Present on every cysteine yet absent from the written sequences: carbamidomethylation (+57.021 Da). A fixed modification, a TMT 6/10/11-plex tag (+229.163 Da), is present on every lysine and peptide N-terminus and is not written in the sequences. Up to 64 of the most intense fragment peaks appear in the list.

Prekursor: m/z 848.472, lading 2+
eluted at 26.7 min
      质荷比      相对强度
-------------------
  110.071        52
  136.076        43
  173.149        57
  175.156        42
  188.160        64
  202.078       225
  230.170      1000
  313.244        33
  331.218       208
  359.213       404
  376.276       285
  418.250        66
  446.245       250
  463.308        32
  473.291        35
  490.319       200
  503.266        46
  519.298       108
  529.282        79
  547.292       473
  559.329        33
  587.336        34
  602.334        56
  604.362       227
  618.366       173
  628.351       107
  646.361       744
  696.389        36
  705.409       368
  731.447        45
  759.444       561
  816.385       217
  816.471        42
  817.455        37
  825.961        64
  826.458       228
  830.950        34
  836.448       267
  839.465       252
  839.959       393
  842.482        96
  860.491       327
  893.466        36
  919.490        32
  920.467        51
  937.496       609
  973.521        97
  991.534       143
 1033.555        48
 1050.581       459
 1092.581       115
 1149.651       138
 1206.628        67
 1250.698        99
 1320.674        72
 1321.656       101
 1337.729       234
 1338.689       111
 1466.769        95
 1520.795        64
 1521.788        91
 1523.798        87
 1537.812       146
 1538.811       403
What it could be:
- ESTVITMTNNK [0.99]
Mods: only the fixed ones; Calculated monoisotopic mass: 1694.9279 Da; Share of listed intensity explained: 78%; From protein: histidine kinase (EU348_07435, A0A411DKY7)
Peaks accounted for: y1 at 376.276, y2 at 490.319, y3 at 604.362, y4 at 705.409, y5 at 836.448, y6 at 937.496, y7 at 1050.581, y8 at 1149.651, y9 at 1250.698, y10 at 1337.729, b1 at 359.213, b2 at 446.245, b3 at 547.292, b4 at 646.361, b5 at 759.444, b6 at 860.491, b7 at 991.534, b8 at 1092.581, b9 at 1206.628, b10 at 1320.674, y2-NH3 at 473.291, y3-NH3 at 587.336, y6-H2O at 919.490, y6-NH3 at 920.467, y7-NH3 at 1033.555, b3-H2O at 529.282, b4-H2O at 628.351, b6-H2O at 842.482, b7-H2O at 973.521, a1 at 331.218, a2 at 418.250, a3 at 519.298, a4 at 618.366, a5 at 731.447, precursor-H2O++ at 839.465, precursor-NH3++ at 839.959, whole tag at 230.170

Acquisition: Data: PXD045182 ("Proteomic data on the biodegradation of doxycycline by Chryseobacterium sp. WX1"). The sample was taken from Chryseobacterium sp. P567. The enzyme used for digestion was trypsin. Fragmentation: HCD; instrument: Orbitrap Exploris 480.